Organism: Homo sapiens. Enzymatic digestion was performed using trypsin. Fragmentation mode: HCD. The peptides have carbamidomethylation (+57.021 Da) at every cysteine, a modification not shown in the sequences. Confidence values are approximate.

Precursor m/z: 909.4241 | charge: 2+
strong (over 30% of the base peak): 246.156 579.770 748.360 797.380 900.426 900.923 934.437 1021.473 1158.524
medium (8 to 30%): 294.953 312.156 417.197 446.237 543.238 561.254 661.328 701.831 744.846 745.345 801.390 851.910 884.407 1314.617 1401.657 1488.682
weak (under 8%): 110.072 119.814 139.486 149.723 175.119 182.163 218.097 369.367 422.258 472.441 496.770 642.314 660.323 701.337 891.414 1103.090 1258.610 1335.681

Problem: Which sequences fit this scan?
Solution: DTLSSGVHSWSSQAEAR
Assignment confidence: near certain

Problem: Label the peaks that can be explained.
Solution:
- y10, 1158.524
- y9, 1021.473
- p-NH3 2+, 900.923
- p-H2O 2+, 900.426
- b8, 797.380
- y7, 748.360
- y8, 934.437
- y2, 246.156
- y10 2+, 579.770
- y14 2+ isotope, 745.345
- y16 2+, 851.910
- y12, 1314.617
- y14 2+, 744.846
- y15 2+, 801.390
- b3-H2O, 312.156
- y13, 1401.657
- b9, 884.407
- y14, 1488.682
- b6, 561.254
- y4, 446.237
- b6-H2O, 543.238
- b4, 417.197
- y6, 661.328
- y13 2+, 701.337
- b7-H2O, 642.314
- b7, 660.323
- y1, 175.119
- immonium H, 110.072

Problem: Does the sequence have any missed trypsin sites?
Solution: Missed sites: 0.

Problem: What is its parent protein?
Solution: Mitogen-activated protein kinase kinase kinase 14 (MAP3K14, Q99558), residues 822 to 838.